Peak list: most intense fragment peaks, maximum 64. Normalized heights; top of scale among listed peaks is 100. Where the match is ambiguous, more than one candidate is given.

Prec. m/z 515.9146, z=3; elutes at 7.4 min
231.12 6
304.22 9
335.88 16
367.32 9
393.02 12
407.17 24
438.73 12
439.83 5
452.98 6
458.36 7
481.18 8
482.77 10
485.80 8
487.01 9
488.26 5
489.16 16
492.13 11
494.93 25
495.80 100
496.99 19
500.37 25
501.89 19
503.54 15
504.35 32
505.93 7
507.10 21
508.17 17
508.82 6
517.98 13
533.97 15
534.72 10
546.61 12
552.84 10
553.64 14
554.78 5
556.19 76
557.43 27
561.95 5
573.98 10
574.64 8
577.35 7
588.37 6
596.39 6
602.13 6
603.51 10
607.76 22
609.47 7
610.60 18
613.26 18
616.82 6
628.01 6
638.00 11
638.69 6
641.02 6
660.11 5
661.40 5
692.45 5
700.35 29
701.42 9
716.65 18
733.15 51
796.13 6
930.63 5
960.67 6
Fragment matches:
733.15: y7
367.32: y7²⁺
495.80: y9²⁺ +PC(cam)
553.64: y10²⁺ +D
610.60: y11²⁺ +N
556.19: b5
407.17: b7²⁺ +PC(cam)
607.76: b11²⁺
700.35: b13²⁺ +GK
458.36: y5-H2O
Peptide candidates:
#1 IGRNDPC(cam)PC(cam)GSGKK | 0.99
PTMs: carbamidomethylation on C7 and carbamidomethylation on C9
Formula: C61H104N22O21S2
Error: +2.1 ppm
Matched intensity: 37%
Backbone bonds with an ion: 6 of 13
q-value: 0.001
From protein: SEC-C motif-containing protein (C8U37_10282, A0A2T5IQ90)
Species: Trichococcus patagoniensis
Residues whose order the peaks leave open: I1-R3, P6-C7, P8-S11, G12-K13

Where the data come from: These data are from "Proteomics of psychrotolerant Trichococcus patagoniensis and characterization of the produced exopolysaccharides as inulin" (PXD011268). Organism(s): Trichococcus patagoniensis. The proteins underwent trypsin digestion. MS/MS on LTQ Orbitrap, fragmentation by CID. Fragment m/z values are accurate only to about 0.5.